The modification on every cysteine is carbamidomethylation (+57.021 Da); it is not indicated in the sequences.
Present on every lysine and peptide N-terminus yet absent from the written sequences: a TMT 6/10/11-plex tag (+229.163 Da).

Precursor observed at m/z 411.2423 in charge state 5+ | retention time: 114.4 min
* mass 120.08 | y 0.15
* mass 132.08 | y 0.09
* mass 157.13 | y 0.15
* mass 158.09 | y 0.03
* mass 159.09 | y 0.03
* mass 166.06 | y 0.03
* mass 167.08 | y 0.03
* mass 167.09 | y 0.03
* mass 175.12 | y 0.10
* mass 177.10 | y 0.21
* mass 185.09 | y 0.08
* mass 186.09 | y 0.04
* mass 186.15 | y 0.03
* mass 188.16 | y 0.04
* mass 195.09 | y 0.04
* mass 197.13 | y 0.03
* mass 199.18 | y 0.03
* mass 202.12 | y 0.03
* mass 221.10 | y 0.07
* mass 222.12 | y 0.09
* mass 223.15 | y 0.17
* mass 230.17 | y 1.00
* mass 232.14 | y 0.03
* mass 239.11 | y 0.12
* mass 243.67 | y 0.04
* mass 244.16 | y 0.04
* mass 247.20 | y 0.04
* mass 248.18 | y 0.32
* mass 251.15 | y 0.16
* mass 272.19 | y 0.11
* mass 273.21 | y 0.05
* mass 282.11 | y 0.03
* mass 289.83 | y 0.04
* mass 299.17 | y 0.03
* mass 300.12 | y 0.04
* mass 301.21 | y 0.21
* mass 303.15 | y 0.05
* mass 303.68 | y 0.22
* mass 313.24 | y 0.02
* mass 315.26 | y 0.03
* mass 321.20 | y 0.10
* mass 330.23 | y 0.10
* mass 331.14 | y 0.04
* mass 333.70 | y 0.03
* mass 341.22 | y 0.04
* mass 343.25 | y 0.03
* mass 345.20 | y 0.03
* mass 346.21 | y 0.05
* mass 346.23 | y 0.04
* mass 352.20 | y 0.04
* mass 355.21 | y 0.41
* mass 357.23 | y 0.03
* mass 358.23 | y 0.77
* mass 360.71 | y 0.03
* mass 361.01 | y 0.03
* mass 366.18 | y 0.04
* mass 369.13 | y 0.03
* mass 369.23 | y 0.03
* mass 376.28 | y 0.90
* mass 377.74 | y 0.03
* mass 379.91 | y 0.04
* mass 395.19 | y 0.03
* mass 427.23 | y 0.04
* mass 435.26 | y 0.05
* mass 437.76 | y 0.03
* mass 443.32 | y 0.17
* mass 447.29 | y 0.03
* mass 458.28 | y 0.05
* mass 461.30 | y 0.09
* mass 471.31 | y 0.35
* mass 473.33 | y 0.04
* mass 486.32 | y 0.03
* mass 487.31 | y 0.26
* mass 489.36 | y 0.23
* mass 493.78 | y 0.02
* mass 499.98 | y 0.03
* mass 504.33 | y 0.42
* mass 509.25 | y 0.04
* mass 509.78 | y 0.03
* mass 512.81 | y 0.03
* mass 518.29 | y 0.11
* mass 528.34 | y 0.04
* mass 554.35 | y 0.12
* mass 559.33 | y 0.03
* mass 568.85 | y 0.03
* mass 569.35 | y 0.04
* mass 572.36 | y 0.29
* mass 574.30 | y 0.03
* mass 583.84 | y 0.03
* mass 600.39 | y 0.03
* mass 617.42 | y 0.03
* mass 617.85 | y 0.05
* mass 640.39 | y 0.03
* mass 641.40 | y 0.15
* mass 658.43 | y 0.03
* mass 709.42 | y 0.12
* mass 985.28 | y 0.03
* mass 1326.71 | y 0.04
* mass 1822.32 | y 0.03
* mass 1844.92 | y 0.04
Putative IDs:
1. AGLTHLITM[Oxidation]DLHQK [0.75]
2. AGLTHIITM[Oxidation]DLHQK [0.15]
Precursor neutral mass: 2051.175 Da
Labelled peaks, taking the likeliest candidate:
376.28	y1+
504.33	y2+
641.40	y3+
321.20	y3++
377.74	y4++
435.26	y5++
301.21	b1+
358.23	b2+
471.31	b3+
572.36	b4+
709.42	b5+
355.21	b5++
486.32	y2-H2O+
487.31	y2-NH3+
244.16	y2-NH3++
369.23	y4-NH3++
554.35	b4-H2O+
346.21	b5-H2O++
273.21	a1+
330.23	a2+
443.32	a3+
221.10	internal TH-H2O
223.15	internal HL-CO
239.11	internal TH
251.15	internal HL
352.20	internal LTH
366.18	internal DLH
230.17	intact tag

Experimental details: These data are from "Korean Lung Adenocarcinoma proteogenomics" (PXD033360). In terms of species, the sample is from Homo sapiens. Conditions of this sample: material: lung tissue; clinical group: never-smoker lung adenocarcinoma without EGFR or ALK alteration; extract: tryptic peptides, high-pH reversed-phase fraction, global proteome; fraction: 22. Enzyme used for proteolysis: trypsin. Spectra from Q Exactive, fragmentation method HCD.